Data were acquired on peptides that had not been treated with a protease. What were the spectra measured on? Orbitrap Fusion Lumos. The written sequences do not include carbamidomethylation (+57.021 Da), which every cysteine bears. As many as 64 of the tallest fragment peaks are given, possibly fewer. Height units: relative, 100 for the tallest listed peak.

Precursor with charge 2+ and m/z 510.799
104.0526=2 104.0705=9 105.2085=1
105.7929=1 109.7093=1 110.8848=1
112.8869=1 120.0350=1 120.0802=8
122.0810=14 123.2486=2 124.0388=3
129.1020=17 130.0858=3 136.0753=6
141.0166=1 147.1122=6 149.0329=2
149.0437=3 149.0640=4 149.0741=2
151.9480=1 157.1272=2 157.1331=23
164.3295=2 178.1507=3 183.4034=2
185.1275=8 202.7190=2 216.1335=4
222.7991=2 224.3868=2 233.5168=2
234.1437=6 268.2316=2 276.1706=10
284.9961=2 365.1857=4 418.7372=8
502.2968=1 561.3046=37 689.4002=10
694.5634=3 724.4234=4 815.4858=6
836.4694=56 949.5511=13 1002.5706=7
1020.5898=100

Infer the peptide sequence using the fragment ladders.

The uncharged mass of the precursor at m/z 510.799 (2+) is 1019.583 Da.

Take water plus a proton (19.018) as the start and read the y series from the C-terminus:
y1 147.1122: +128.0944 = K
y2 234.1437: +87.0315 = S
y3 365.1857: +131.0420 = M
y5 561.3046: +196.1189 = possibly P + V
y6 689.4002: +128.0956 = K
y7 836.4694: +147.0692 = F
y8 949.5511: +113.0817 = L/I
Difference between MH+ and the last y ion: 71.04 = A

So far the sequence reads ALFK(196.1189 Da)MSK, with masses in place of the unread parts. Each L may be isoleucine.

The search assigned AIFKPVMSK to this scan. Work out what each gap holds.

Gap 196.1189 -> PV (196.121)
Peptide mass: 1019.584 Da (calculated).

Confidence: near certain, 99%
What each peak is: 104.0526 M immonium, 120.0802 F immonium, 129.1020 y1-H2O, 130.0858 y1-NH3, 147.1122 y1, 157.1331 a2, 185.1275 b2, 216.1335 y2-H2O, 234.1437 y2, 276.1706 internal-FK, 365.1857 y3, 418.7372 y7²⁺, 561.3046 y5, 689.4002 y6, 836.4694 y7, 949.5511 y8, 1020.5898 p